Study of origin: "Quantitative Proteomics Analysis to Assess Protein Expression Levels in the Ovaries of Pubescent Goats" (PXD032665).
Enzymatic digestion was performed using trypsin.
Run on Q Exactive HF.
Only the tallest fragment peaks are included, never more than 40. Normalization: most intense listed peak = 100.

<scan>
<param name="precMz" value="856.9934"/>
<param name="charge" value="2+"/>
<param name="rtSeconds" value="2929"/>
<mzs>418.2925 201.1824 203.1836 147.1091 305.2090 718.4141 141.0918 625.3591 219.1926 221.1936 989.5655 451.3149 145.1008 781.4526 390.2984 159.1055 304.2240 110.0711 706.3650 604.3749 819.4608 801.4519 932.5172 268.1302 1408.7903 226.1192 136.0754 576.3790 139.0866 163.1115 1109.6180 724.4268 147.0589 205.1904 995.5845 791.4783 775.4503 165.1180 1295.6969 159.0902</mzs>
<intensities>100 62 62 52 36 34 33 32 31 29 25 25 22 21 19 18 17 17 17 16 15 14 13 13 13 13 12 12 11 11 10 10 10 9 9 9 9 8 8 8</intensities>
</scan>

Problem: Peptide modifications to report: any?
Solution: Yes (an iTRAQ 8-plex tag on the N-terminus, propionamide on C8 and an iTRAQ 8-plex tag on K9).

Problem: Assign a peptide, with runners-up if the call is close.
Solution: [iTRAQ8plex]-LWNTLGVC[Propionamide]K[iTRAQ8plex] [good, 90%]

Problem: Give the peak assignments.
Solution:
  418.2925 b1+
  305.2090 tag ion
  718.4141 b3+
  625.3591 y2+
  989.5655 b6+
  451.3149 y1+
  781.4526 y4+
  390.2984 a1+
  604.3749 b2+
  819.4608 b4+
  801.4519 b4-H2O+
  576.3790 a2+
  1109.6180 y7+
  724.4268 y3+
  995.5845 y6+
  1295.6969 y8+
  159.0902 W immonium

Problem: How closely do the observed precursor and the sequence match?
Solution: Theory gives m/z 857.0025; the error is then -10.6 ppm.

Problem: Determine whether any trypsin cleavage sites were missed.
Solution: Count: 0.

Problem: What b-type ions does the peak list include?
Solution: b1, b2, b3, b4 and b6.